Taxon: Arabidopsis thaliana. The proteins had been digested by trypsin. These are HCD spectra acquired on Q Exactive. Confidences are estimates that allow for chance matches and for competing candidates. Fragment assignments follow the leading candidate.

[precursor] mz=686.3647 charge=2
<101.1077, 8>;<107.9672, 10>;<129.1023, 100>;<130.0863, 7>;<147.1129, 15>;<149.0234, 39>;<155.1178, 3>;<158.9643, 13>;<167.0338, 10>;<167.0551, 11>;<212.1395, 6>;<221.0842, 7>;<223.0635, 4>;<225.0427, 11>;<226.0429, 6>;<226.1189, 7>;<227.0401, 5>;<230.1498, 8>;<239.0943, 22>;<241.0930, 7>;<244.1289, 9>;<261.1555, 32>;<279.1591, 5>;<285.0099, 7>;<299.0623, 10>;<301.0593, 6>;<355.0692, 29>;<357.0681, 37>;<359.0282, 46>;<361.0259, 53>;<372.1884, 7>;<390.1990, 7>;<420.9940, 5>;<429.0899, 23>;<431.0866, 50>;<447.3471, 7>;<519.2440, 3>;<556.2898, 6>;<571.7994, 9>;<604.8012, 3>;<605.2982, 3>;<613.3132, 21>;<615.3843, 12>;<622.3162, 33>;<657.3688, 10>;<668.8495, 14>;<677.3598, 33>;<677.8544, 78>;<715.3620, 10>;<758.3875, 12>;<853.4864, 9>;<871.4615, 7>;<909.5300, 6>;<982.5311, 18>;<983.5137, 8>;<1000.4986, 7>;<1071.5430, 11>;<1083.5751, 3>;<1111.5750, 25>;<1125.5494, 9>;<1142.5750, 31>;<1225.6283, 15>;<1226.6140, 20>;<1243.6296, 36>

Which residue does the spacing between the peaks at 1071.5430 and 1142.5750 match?
With a residue mass of 71.0371, alanine (A) matches the gap of 71.0320.

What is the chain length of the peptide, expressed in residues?
It has 12 residues.

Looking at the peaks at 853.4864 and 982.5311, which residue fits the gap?
Measured gap 129.0447 versus residue mass 129.0426: a match to glutamate (E).

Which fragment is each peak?
147.1129: y1, 261.1555: y2, 390.1990: y3, 519.2440: y4, 715.3620: y6, 871.4615: y7, 1000.4986: y8, 1071.5430: y9, 1142.5750: y10, 571.7994: y10(2+), 1243.6296: y11, 622.3162: y11(2+), 230.1498: b2, 657.3688: b6, 853.4864: b8, 982.5311: b9, 1111.5750: b10, 556.2898: b10(2+), 1225.6283: b11, 613.3132: b11(2+), 129.1023: y1-18, 130.0863: y1-17, 244.1289: y2-17, 372.1884: y3-18, 1125.5494: y10-17, 1226.6140: y11-17, 212.1395: b2-18, 604.8012: b11-17(2+), 101.1077: a1, 1083.5751: a10, 677.3598: p-18(2+), 677.8544: p-17(2+), 605.2982: b11-17(2+) iso1

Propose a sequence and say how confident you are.
1) KTAAERPVEENK, very high, 99%

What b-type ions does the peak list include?
b2, b6, b8, b9, b10 and b11.